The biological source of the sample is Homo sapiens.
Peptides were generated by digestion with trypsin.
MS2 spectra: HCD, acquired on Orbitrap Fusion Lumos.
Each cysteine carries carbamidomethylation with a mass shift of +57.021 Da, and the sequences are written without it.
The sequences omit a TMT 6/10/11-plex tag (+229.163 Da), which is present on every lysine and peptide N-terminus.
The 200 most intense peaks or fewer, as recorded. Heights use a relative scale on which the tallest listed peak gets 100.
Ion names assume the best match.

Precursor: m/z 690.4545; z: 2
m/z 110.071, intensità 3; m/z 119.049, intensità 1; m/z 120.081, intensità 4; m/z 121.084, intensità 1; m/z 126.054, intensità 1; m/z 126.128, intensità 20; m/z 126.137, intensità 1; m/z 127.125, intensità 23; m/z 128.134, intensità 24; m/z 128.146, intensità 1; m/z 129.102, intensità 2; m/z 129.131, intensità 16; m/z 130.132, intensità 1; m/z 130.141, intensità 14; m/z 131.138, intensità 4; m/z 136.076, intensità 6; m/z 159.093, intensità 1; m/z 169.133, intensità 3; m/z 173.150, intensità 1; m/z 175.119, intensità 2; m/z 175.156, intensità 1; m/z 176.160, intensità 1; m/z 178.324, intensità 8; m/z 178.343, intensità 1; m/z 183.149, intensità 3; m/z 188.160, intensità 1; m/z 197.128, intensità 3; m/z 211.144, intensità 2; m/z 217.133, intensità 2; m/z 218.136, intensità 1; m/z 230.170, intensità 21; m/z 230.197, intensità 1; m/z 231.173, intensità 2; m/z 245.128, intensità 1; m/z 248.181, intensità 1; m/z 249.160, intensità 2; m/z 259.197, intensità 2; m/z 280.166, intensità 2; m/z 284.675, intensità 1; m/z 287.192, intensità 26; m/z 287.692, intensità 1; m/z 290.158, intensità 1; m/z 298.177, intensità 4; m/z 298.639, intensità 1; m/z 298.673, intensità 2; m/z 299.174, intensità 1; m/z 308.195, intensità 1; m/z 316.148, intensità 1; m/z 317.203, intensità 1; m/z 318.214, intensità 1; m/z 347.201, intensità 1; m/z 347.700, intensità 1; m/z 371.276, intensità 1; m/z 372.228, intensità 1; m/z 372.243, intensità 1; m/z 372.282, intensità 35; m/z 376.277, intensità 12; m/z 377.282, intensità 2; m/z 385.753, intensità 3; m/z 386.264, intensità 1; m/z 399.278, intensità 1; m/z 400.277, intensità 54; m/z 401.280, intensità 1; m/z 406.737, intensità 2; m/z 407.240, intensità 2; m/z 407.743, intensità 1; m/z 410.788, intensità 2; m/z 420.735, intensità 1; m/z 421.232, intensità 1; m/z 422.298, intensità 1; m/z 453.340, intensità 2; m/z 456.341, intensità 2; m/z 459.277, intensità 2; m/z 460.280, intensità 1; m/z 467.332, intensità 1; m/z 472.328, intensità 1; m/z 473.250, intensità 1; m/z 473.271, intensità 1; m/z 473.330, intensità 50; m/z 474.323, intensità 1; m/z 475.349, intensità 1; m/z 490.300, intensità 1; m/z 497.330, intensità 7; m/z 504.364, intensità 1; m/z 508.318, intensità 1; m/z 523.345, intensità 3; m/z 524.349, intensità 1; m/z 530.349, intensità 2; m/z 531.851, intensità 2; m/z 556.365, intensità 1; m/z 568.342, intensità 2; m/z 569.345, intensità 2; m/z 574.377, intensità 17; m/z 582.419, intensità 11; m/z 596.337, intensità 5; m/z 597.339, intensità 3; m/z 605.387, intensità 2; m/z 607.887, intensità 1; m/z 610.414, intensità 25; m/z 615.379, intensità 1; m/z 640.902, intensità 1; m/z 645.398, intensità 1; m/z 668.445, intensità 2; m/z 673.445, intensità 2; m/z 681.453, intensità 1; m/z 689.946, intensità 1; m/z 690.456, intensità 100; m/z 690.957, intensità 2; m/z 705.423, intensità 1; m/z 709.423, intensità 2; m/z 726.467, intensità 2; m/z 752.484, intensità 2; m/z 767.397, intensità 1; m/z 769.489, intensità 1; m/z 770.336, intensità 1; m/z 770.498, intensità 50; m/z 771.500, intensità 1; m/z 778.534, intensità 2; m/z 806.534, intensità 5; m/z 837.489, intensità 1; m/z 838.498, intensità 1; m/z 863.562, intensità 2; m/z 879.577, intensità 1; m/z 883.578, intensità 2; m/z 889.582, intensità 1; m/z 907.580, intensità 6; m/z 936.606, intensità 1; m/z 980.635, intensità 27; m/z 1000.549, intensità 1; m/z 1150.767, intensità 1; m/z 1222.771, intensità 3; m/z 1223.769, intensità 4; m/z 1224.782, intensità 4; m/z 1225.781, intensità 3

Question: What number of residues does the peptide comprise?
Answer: It contains 9 residues.

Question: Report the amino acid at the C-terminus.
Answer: Lysine (K).

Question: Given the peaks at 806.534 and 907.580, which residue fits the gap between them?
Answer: Delta = 101.046; match: threonine (T) (residue mass 101.048).

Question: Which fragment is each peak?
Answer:
376.277 y1+ +K
473.330 y2+ +P
574.377 y3+ +T
673.445 y4+ +V
770.498 y5+ +P
385.753 y5++
883.578 y6+ +I
980.635 y7+ +P
287.192 b1+ +G
400.277 b2+ +I
497.330 b3+ +P
610.414 b4+ +I
806.534 b6+ +PV
907.580 b7+ +T
556.365 y3-H2O+
752.484 y5-H2O+
259.197 a1+
372.282 a2+
582.419 a4+
778.534 a6+
681.453 parent-H2O++
690.456 parent++
169.133 PV-CO internal
183.149 IP-CO internal
197.128 PV internal
211.144 IP internal
280.166 PVT-H2O internal
298.177 PVT internal
308.195 PIP internal
230.170 tag ion
126.128 tag reporter
127.125 tag reporter
128.134 tag reporter
129.131 tag reporter
130.132 tag reporter
130.141 tag reporter
131.138 tag reporter
231.173 tag ion isotope
377.282 y1+ isotope
401.280 b2+ isotope
690.957 parent++ isotope
771.500 y5+ isotope

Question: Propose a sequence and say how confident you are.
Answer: GIPIPVTPK 0.99

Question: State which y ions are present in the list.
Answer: y1, y2, y3, y4, y5, y6 and y7.